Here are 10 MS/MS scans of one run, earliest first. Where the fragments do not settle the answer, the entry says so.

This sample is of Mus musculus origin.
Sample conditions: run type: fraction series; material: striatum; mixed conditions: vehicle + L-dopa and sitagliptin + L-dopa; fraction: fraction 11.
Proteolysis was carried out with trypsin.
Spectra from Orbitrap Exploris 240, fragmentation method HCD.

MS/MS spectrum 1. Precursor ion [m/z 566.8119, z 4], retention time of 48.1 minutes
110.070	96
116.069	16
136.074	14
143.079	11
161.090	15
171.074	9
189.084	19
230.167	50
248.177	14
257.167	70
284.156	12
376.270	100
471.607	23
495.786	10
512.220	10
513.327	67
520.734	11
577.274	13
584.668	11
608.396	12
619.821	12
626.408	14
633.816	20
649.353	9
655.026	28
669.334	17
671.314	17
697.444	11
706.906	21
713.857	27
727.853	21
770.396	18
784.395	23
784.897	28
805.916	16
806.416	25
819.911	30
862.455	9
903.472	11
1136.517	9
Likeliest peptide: STLPDADREREAILAIHK[TMT6plex] (90%)
PTMs: a TMT 6/10/11-plex tag on K18; Elemental formula: C95[13C]4H167N28[15N]O31; Calculated mass: 2263.2487 Da; Backbone bonds with an ion: 8 of 17; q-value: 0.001; Neutral mass: 2263.218 Da
Fragment assignments:
  376.270 y1
  513.327 y2
  257.167 y2²⁺
  626.408 y3
  697.444 y4
  655.026 y15³⁺
  189.084 b2
  671.314 b12²⁺
  727.853 b13²⁺
  784.395 b14²⁺
  819.911 b15²⁺
  608.396 y3-H2O
  171.074 b2-H2O
  284.156 b3-H2O
  161.090 a2
  110.070 imm H
  230.167 cleaved tag
  784.897 b14²⁺ iso1

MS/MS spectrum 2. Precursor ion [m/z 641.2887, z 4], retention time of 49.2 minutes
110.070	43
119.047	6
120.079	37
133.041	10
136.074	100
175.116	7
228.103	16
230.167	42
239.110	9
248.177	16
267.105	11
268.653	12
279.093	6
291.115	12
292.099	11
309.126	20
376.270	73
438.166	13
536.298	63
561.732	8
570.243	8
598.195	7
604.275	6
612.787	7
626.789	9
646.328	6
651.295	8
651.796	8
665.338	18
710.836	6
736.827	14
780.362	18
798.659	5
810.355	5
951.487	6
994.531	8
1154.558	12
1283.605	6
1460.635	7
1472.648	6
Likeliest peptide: GNHEC[Carbamidomethyl]ASINRIYGFYDEC[Carbamidomethyl]K[TMT6plex] (99%)
PTMs: carbamidomethylation on C5, carbamidomethylation on C18 and a TMT 6/10/11-plex tag on K19; Elemental formula: C107[13C]4H165N30[15N]O35S2; Calculated mass: 2561.1630 Da; Backbone bonds with an ion: 11 of 18; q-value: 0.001; Neutral mass: 2561.126 Da
Fragment assignments:
  376.270 y1
  536.298 y2
  268.653 y2²⁺
  665.338 y3
  780.362 y4
  309.126 b3
  438.166 b4
  598.195 b5
  570.243 b10²⁺
  626.789 b11²⁺
  1472.648 b13
  736.827 b13²⁺
  810.355 b14²⁺
  291.115 b3-H2O
  292.099 b3-NH3
  561.732 b10-NH3²⁺
  239.110 internal-HE-CO
  267.105 internal-HE
  279.093 internal-YD
  110.070 imm H
  120.079 imm F
  133.041 imm C(cam)
  136.074 imm Y
  230.167 cleaved tag

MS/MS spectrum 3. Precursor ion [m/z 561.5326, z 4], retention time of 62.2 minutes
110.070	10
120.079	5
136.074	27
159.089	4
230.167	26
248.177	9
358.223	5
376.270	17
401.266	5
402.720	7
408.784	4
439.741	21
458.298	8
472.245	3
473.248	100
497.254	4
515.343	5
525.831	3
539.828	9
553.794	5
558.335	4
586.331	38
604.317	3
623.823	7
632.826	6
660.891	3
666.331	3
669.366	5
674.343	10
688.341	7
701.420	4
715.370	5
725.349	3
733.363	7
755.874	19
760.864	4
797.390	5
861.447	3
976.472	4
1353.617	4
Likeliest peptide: [TMT6plex]-GADIM[Oxidation]YT[Dehydrated]GTLDC[Carbamidomethyl]WRK[TMT6plex] (80%); [TMT6plex]-GADIM[Oxidation]YTGT[Dehydrated]LDC[Carbamidomethyl]WRK[TMT6plex] (10%)
The fragments leave the site open.
Neutral mass: 2242.101 Da
Fragment assignments for the first candidate:
  376.270 y1
  439.741 y4²⁺
  497.254 y5²⁺
  553.794 y6²⁺
  604.317 y7²⁺
  632.826 y8²⁺
  674.343 y9²⁺
  755.874 y10²⁺
  358.223 b2
  473.248 b3
  586.331 b4
  733.363 b5
  515.343 y2-NH3
  701.420 y3-NH3
  861.447 y4-NH3
  976.472 y5-NH3
  623.823 y8-H2O²⁺
  669.366 b5-CH4SO
  558.335 a4
  136.074 imm Y
  159.089 imm W
  230.167 cleaved tag

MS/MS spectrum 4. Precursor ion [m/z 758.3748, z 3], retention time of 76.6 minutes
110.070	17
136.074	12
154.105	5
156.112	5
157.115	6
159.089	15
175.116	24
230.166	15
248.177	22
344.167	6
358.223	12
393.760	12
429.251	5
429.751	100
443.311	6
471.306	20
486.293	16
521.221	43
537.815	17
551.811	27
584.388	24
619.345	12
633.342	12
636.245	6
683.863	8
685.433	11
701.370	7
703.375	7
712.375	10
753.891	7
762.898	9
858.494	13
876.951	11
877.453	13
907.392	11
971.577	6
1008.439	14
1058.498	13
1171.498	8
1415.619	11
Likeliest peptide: [TMT6plex]-K[TMT6plex]GT[Dehydrated]DIM[Oxidation]YTGTLDC[Carbamidomethyl]WR (55%); [TMT6plex]-K[TMT6plex]GTD[Dehydrated]IM[Oxidation]YTGTLDC[Carbamidomethyl]WR (35%)
The fragments leave the site open.
Neutral mass: 2272.103 Da
Fragment assignments for the first candidate:
  175.116 y1
  521.221 y3
  636.245 y4
  907.392 y7
  1008.439 y8
  1171.498 y9
  551.811 b6²⁺
  633.342 b7²⁺
  683.863 b8²⁺
  712.375 b9²⁺
  762.898 b10²⁺
  876.951 b12²⁺
  344.167 y2-NH3
  703.375 b9-H2O²⁺
  753.891 b10-H2O²⁺
  136.074 imm Y
  159.089 imm W
  230.166 cleaved tag
  877.453 b12²⁺ iso1

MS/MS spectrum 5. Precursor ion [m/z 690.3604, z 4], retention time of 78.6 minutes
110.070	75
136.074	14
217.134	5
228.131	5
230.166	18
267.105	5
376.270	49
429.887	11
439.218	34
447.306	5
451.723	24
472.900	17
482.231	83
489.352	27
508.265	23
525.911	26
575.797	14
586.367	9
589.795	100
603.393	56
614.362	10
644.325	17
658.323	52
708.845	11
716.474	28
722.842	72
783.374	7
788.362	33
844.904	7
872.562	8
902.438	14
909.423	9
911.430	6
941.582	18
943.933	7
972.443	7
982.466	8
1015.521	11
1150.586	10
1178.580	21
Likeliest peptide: [TMT6plex]-TREGNDLYHEMIES[Dehydrated]GVINLK[TMT6plex] (90%)
PTMs: a TMT 6/10/11-plex tag on the N-terminus, dehydration on S14 and a TMT 6/10/11-plex tag on K20; Elemental formula: C115[13C]8H198N30[15N]2O37S; Calculated mass: 2757.4525 Da; Backbone bonds with an ion: 14 of 19; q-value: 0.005; Neutral mass: 2757.412 Da
Fragment assignments:
  376.270 y1
  489.352 y2
  603.393 y3
  716.474 y4
  872.562 y6
  941.582 y7
  902.438 b6
  451.723 b6²⁺
  1015.521 b7
  508.265 b7²⁺
  1178.580 b8
  589.795 b8²⁺
  658.323 b9²⁺
  439.218 b9³⁺
  722.842 b10²⁺
  482.231 b10³⁺
  788.362 b11²⁺
  525.911 b11³⁺
  844.904 b12²⁺
  909.423 b13²⁺
  943.933 b14²⁺
  972.443 b15²⁺
  586.367 y3-NH3
  1150.586 a8
  228.131 internal-IN
  267.105 internal-HE
  110.070 imm H
  136.074 imm Y
  230.166 cleaved tag

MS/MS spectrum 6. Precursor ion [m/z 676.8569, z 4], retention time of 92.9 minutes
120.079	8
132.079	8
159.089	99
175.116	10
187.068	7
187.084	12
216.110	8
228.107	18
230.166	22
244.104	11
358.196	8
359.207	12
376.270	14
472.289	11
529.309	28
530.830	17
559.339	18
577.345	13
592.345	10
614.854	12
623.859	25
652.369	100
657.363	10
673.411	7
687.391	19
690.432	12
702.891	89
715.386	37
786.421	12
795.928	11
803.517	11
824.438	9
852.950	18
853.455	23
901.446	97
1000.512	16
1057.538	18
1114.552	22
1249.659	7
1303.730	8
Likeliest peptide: [TMT6plex]-EIGWADVGGWTGQ[Deamidated]GGSILGTK[TMT6plex]R (98%)
PTMs: a TMT 6/10/11-plex tag on the N-terminus, deamidation on Q13 and a TMT 6/10/11-plex tag on K21; Elemental formula: C115[13C]8H192N30[15N]2O36; Calculated mass: 2703.4386 Da; Backbone bonds with an ion: 17 of 21; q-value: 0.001; Neutral mass: 2703.398 Da
Fragment assignments:
  175.116 y1
  690.432 y4
  803.517 y5
  530.830 y8²⁺
  559.339 y9²⁺
  623.859 y10²⁺
  1303.730 y11
  652.369 y11²⁺
  702.891 y12²⁺
  795.928 y13²⁺
  824.438 y14²⁺
  852.950 y15²⁺
  359.207 b1
  472.289 b2
  529.309 b3
  715.386 b4
  786.421 b5
  901.446 b6
  1000.512 b7
  1057.538 b8
  1114.552 b9
  673.411 y4-NH3
  614.854 y10-H2O²⁺
  687.391 a4
  187.068 internal-AD
  216.110 internal-GW-CO
  244.104 internal-GW
  159.089 imm W
  230.166 cleaved tag
  853.455 y15²⁺ iso1

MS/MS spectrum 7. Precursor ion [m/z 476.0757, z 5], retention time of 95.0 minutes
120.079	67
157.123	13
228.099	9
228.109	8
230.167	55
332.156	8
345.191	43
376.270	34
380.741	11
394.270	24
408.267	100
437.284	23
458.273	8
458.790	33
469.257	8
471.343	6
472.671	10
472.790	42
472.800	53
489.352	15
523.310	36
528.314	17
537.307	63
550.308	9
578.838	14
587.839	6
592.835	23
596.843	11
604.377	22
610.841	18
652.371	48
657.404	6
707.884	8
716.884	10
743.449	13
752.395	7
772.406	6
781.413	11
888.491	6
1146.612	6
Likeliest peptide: [TMT6plex]-DLK[TMT6plex]EEFTE[Dehydrated]ALRDLK[TMT6plex] (65%); [TMT6plex]-DLK[TMT6plex]EEFT[Dehydrated]EALRDLK[TMT6plex] (25%)
The fragments leave the site open.
Neutral mass: 2375.342 Da
Fragment assignments for the first candidate:
  376.270 y1
  489.352 y2
  604.377 y3
  380.741 y4²⁺
  437.284 y5²⁺
  472.800 y6²⁺
  528.314 y7²⁺
  578.838 y8²⁺
  652.371 y9²⁺
  781.413 y11²⁺
  345.191 b1
  458.273 b2
  408.267 b3²⁺
  472.790 b4²⁺
  537.307 b5²⁺
  610.841 b6²⁺
  716.884 b8²⁺
  752.395 b9²⁺
  471.343 y2-H2O
  743.449 y4-NH3
  772.406 y11-H2O²⁺
  472.671 p-NH3⁵⁺
  120.079 imm F
  230.167 cleaved tag

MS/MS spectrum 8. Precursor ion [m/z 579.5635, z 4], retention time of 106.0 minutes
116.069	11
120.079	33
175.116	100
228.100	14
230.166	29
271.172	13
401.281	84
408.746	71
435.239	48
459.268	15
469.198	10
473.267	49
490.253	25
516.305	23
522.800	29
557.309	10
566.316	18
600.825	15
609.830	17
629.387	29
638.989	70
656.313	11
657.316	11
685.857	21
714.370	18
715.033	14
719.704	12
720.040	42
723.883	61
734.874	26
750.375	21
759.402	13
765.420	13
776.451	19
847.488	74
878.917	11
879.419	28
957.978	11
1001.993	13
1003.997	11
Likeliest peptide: [TMT6plex]-K[TMT6plex]NDEVSSLDAFLDLIR and a sodium ion in place of a proton (+21.982 Da), position not fixed by the fragments (90%)
Neutral mass: 2314.225 Da
Fragment assignments:
  175.116 y1
  401.281 y3
  516.305 y4
  629.387 y5
  776.451 y6
  847.488 y7
  685.857 y12²⁺
  750.375 y13²⁺
  408.746 b3²⁺
  473.267 b4²⁺
  522.800 b5²⁺
  566.316 b6²⁺
  609.830 b7²⁺
  734.874 b9²⁺
  957.978 b13²⁺
  271.172 y2-NH3
  557.309 b6-H2O²⁺
  600.825 b7-H2O²⁺
  469.198 internal-LD[Cation:Na]AF
  120.079 imm F
  230.166 cleaved tag

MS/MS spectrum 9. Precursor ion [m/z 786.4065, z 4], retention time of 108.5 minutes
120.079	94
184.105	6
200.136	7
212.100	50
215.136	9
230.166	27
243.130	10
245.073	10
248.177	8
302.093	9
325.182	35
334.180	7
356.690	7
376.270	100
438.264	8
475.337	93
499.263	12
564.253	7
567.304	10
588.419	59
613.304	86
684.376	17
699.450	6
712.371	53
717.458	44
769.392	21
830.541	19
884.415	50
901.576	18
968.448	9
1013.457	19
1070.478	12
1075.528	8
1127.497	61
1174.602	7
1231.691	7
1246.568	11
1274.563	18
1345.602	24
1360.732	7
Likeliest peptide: [TMT6plex]-DAT[Dehydrated]NVGDEGGFAPNILENSEALELVK[TMT6plex] (55%); [TMT6plex]-D[Dehydrated]ATNVGDEGGFAPNILENSEALELVK[TMT6plex] (35%)
The fragments leave the site open.
Neutral mass: 3141.597 Da
Fragment assignments for the first candidate:
  376.270 y1
  475.337 y2
  588.419 y3
  717.458 y4
  830.541 y5
  901.576 y6
  1231.691 y9
  1360.732 y10
  499.263 b3
  613.304 b4
  712.371 b5
  769.392 b6
  884.415 b7
  1013.457 b8
  1070.478 b9
  1127.497 b10
  1274.563 b11
  1345.602 b12
  699.450 y4-H2O
  684.376 a5
  1246.568 a11
  184.105 internal-PN-CO
  212.100 internal-PN
  215.136 internal-LE-CO
  243.130 internal-LE
  245.073 internal-DE
  302.093 internal-GDE
  325.182 internal-PNI
  438.264 internal-PNIL
  567.304 internal-PNILE
  120.079 imm F
  230.166 cleaved tag

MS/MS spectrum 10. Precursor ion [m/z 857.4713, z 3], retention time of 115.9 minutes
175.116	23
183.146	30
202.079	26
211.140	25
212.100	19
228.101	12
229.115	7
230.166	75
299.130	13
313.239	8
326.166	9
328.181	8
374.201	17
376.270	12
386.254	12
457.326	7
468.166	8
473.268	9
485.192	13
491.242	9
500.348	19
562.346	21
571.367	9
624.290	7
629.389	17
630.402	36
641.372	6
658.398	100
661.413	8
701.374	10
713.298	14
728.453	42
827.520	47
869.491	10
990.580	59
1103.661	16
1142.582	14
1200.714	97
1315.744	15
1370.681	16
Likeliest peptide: SNVK[TMT6plex]PNSGELDPLYVVEVLLR (99%)
PTMs: a TMT 6/10/11-plex tag on K4; Elemental formula: C113[13C]4H193N28[15N]O35; Calculated mass: 2569.4318 Da; Backbone bonds with an ion: 13 of 20; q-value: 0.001; Neutral mass: 2569.392 Da
Fragment assignments:
  175.116 y1
  500.348 y4
  629.389 y5
  728.453 y6
  827.520 y7
  990.580 y8
  1103.661 y9
  1200.714 y10
  1315.744 y11
  202.079 b2
  658.398 b4
  869.491 b6
  1142.582 b9
  1370.681 b11
  641.372 b4-NH3
  630.402 a4
  183.146 internal-PL-CO
  211.140 internal-PL
  212.100 internal-PN
  229.115 internal-LD
  299.130 internal-PNS
  326.166 internal-LDP
  328.181 internal-VVE
  374.201 internal-PLY
  457.326 internal-VK[TMT6plex]
  473.268 internal-PLYV
  485.192 internal-PNSGE
  491.242 internal-YVVE
  571.367 internal-NVK[TMT6plex]
  701.374 internal-PLYVVE
  230.166 cleaved tag